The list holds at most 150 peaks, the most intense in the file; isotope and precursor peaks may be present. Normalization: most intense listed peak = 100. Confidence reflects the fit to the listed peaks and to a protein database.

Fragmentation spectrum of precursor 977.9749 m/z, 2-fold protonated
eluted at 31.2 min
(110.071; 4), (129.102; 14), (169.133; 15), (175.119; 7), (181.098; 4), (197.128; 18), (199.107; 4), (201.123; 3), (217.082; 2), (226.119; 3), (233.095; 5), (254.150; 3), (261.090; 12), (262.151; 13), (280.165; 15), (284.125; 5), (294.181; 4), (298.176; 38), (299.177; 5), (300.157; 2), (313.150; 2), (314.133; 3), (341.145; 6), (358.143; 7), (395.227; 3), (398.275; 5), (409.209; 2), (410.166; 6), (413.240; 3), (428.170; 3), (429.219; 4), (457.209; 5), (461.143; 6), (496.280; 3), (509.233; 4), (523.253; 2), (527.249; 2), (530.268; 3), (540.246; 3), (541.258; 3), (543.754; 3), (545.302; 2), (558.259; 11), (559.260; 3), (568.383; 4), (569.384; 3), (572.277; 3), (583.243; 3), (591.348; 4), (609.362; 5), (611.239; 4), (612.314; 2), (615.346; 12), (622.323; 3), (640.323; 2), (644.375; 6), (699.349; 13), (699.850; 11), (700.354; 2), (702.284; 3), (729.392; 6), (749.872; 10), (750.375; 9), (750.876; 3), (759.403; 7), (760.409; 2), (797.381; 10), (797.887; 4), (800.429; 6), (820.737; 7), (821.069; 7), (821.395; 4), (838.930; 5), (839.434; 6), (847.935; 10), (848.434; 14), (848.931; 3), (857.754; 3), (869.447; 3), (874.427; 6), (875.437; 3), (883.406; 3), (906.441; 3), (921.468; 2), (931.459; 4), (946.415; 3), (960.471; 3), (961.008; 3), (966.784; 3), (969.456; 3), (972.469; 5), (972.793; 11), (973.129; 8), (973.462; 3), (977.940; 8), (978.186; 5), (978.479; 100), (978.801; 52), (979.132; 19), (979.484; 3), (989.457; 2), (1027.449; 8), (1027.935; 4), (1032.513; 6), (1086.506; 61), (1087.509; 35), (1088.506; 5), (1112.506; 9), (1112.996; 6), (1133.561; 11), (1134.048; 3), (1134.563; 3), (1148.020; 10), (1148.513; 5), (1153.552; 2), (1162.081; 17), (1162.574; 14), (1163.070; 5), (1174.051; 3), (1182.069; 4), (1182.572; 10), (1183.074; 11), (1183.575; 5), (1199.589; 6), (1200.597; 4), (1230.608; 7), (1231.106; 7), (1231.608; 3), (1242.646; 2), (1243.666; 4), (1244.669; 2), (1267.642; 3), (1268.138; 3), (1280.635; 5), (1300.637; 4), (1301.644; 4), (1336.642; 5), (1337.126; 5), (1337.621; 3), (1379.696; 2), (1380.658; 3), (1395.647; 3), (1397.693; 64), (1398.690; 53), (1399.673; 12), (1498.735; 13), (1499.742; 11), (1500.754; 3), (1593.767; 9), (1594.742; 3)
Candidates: {"MEPVTPTLPDDDVAAIDR": "confident"}
Molecular formula: C83H135N21O31S; Calculated mass: 1953.9354 Da; Mass error: -0.1 ppm; Share of listed intensity explained: 45%; Bonds covered: 13 of 17; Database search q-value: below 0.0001; Observed mass: 1953.935 Da; Order taken from the database: M1-E2, A14-D17
Peak assignments: 1397.69 is y13, 1086.51 is y10, 1398.69 is y13 M+1, 298.18 is internal-PVT, 1087.51 is y10 M+1, 280.17 is internal-PVT-H2O, 848.43 is y16++ M+1, 699.35 is y13++, 1498.74 is y14, 261.09 is b2, 699.85 is y13++ M+1, 558.26 is b5, 1499.74 is y14 M+1, 1182.57 is y11-NH3, 847.94 is y16++, 749.87 is y14++, 750.38 is y14++ M+1, 175.12 is y1, 358.14 is b3, 759.40 is y7, 839.43 is y16-H2O++ M+1, 644.38 is y6, 1199.59 is y11, 874.43 is y8, 233.10 is a2, 1088.51 is y10 M+2, 299.18 is internal-PVT M+1, 838.93 is y16-H2O++, 1183.58 is y11-NH3 M+1, 609.36 is internal-PVTPTL, 457.21 is b4, 429.22 is a4, 1301.64 is y12 M+1, 1200.60 is y11 M+1, 1300.64 is y12, 559.26 is b5 M+1, 869.45 is b8, 530.27 is a5, 848.93 is y16++ M+2, 540.25 is b5-H2O, 969.46 is prec-NH3++, 496.28 is internal-PVTPT, 543.75 is y10++, 395.23 is internal-PVTP, 1380.66 is y13-NH3, 875.44 is y8 M+1, 750.88 is y14++ M+2, 1500.75 is y14 M+2, 413.24 is internal-TPTL, 760.41 is y7 M+1, 300.16 is internal-TPT, 700.35 is y13++ M+2, 545.30 is y5, 989.46 is y9

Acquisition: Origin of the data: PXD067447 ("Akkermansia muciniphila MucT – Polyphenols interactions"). Source species: Akkermansia muciniphila ATCC BAA-835. The sample: strain: MucT (ATCC BAA-835); material: cells; medium: basal medium; treatment: vehicle control; time: 21 h. Proteolysis: trypsin. MS/MS on Orbitrap Exploris 480, fragmentation by HCD.